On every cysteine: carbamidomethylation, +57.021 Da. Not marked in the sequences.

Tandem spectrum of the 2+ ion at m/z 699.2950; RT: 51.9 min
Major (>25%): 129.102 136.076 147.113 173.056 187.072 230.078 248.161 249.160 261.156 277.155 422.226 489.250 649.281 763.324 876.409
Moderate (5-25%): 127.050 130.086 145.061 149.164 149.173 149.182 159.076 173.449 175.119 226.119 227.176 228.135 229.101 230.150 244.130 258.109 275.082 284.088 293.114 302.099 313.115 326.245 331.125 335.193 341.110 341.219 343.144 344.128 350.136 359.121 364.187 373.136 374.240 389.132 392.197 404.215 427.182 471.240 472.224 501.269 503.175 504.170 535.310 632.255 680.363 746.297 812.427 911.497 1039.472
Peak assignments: y1-H2O at 129.102, y1-NH3 at 130.086, imm. Y at 136.076, a2 at 145.061, y1 at 147.113, int(GE-CO) at 159.076, b2 at 173.056, int(GE) at 187.072, int(IN) at 228.135, int(PM) at 229.101, b3 at 230.078, y2-NH3 at 244.130, int(YI-CO) at 249.160, y2 at 261.156, int(NC) at 275.082, int(YI) at 277.155, int(EY) at 293.114, a4 at 331.125, b4-H2O at 341.110, int(PMN) at 343.144, int(GEY) at 350.136, b4 at 359.121, int(CPM) at 389.132, y3 at 392.197, y4-H2O at 471.240, y4-NH3 at 472.224, y4 at 489.250, int(NCPM) at 503.175, b5-H2O at 504.170, y5-NH3 at 632.255, y5 at 649.281, y6-NH3 at 746.297, y6 at 763.324, y7 at 876.409, y8 at 1039.472
Top candidate: GDGEYINCPMNK (almost certain, 99%)
PTMs: only the fixed ones | Precursor mass error: +0.2 ppm | Share of listed intensity explained: 68% | Bond coverage: 10 of 11 | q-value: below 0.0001 | From protein: Methylenetetrahydrofolate--tRNA-(uracil-5-)-methyltransferase TrmFO (trmFO, Q8REM9) | Residues: 185-196 | Neutral mass: 1396.575 Da | Order not shown by the fragments: G1-D2
Likely interfering peptide: DGEAIVGSHVVGEK, charge 2, m/z 698.86; its peaks: b3 at 302.099, b4 at 373.136, y8 at 812.427, y9 at 911.497

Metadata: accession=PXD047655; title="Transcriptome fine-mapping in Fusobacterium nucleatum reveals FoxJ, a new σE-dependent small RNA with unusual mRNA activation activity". Taxonomy: Fusobacterium nucleatum subsp. nucleatum ATCC 23726. The sample: strain: ATCC 23726; material: cells; genome: NZ_CP028109.1. Protein cleavage by trypsin. Precursors were fragmented using HCD; instrument: Orbitrap Fusion.